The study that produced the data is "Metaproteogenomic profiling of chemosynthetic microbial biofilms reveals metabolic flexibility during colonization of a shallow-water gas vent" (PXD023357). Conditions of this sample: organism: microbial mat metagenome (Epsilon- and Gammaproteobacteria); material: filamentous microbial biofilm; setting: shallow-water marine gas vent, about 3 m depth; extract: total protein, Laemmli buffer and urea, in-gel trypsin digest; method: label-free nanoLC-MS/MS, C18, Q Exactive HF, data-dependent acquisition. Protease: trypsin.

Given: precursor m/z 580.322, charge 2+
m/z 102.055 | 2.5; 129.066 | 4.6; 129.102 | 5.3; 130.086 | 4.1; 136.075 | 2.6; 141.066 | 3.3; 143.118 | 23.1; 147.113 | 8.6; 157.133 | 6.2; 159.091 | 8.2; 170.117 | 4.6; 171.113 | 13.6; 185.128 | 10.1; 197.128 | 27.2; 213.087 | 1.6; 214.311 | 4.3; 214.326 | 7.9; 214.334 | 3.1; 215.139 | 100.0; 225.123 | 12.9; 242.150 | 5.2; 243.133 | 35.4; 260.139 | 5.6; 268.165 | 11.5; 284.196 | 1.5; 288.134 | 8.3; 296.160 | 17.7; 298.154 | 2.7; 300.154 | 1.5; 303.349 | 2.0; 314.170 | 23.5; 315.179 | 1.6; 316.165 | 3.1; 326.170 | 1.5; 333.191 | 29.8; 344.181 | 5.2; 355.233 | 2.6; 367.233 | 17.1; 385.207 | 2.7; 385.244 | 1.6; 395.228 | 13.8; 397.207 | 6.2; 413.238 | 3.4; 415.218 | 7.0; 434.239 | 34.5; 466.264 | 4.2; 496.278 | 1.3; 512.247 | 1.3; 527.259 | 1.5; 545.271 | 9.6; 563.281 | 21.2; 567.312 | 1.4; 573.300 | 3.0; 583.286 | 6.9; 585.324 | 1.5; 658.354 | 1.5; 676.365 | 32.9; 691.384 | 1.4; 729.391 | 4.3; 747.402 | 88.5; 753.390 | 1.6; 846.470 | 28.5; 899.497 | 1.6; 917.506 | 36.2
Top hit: no confident match